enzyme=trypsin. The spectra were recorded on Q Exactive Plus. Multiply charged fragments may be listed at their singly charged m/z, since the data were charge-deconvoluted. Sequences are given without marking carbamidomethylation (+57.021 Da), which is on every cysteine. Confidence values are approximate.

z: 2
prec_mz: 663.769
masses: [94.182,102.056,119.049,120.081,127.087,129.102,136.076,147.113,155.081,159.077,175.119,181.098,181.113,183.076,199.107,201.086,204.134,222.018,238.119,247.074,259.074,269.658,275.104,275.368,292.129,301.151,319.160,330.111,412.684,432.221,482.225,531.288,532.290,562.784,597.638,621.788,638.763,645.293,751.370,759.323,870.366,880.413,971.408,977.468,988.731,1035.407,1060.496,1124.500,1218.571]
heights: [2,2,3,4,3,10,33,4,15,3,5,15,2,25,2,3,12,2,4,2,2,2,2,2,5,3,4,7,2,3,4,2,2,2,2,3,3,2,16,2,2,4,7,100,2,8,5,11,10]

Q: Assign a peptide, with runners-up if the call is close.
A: {"YQM[+15.9949]ENYYDGK": "99%"}

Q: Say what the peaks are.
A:
102.06,E immonium
129.10,y1-H2O
136.08,Y immonium
147.11,y1
204.13,y2
275.10,b2-NH3
292.13,b2
301.15,y3-H2O
319.16,y3
482.23,y4
645.29,y5
759.32,y6
870.37,y7-H2O
971.41,y8-CH4SO
1035.41,y8

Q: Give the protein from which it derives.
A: Pimeloyl-ACP methyl ester carboxylesterase (SAMN05444388_10436, A0A1M5M5C2), residues 198 to 207 (shared; other genes: 1).

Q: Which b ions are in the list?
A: b2.

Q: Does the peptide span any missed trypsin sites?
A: No site was missed.